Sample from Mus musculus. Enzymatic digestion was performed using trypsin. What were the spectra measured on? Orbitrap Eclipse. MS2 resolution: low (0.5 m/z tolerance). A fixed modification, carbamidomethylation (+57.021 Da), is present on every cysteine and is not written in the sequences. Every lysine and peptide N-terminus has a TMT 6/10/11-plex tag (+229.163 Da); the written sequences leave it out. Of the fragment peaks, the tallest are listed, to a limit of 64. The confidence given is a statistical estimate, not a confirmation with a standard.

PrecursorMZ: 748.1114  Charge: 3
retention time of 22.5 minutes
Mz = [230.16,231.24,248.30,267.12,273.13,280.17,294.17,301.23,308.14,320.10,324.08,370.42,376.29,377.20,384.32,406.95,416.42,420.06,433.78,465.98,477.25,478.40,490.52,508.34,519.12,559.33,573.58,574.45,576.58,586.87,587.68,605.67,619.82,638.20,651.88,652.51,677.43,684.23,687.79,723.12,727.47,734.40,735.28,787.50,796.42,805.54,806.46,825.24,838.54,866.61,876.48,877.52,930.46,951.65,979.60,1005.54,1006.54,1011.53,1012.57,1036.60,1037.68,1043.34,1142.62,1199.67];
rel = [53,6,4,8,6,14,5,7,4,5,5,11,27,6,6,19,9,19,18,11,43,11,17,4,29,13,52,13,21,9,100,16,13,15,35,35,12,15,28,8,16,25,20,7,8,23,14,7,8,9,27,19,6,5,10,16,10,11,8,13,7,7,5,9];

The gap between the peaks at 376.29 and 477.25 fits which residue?
The two peaks differ by 100.96; this matches threonine (T), residue mass 101.05.

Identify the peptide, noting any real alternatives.
1) KPM[Oxidation]VLGHEAAGTVTK (prob. 0.99)

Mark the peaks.
294.17  b1++
376.29  y1+
377.20  y1+ 13C
416.42  b3++
465.98  b4++
477.25  y2+
478.40  y2+ 13C
559.33  y3-NH3+ or a1+
619.82  b7++
677.43  y4+
734.40  y5+
787.50  y6-H2O+
805.54  y6+
806.46  y6+ 13C
876.48  y7+
877.52  y7+ 13C
930.46  b4+
1005.54  y8+
1006.54  y8+ 13C
1142.62  y9+
1199.67  y10+

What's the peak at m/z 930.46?
The ion b4+ gives the peak at m/z 930.46; it corresponds to the first 4 residues (KPMV), charge 1+.

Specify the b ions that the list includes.
b1, b3, b4 and b7.